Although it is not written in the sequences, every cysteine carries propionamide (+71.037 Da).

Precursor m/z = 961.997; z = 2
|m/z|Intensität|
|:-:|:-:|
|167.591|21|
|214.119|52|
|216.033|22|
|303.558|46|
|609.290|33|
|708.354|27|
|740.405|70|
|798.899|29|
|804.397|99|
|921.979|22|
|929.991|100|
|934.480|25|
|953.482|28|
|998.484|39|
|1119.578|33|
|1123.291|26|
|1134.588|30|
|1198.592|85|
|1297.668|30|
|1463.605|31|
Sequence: VNINGGAVSLGHPIGM(ox)SGAR (probable)
Monoisotopic mass: 1921.9792 Da; Matched intensity: 66%; Bonds covered: 6 of 19; Protein match: Acetyl-CoA acetyltransferase, mitochondrial (ACAT1, Q29RZ0); Location: 369-388; Protein's organism: Bos taurus; Neutral mass: 1921.979 Da
Fragment matches: y8+ (804.397) | y10+ (998.484) | y12+ (1198.592) | y13+ (1297.668) | y17++ (798.899) | b2+ (214.119) | y8-CH4SO+ (740.405) | y10-CH4SO+ (934.480) | parent-CH4SO++ (929.991) | parent-NH3++ (953.482)

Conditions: Sample species: Bos taurus. Proteolytic enzyme: trypsin. The instrument was Q Exactive HF.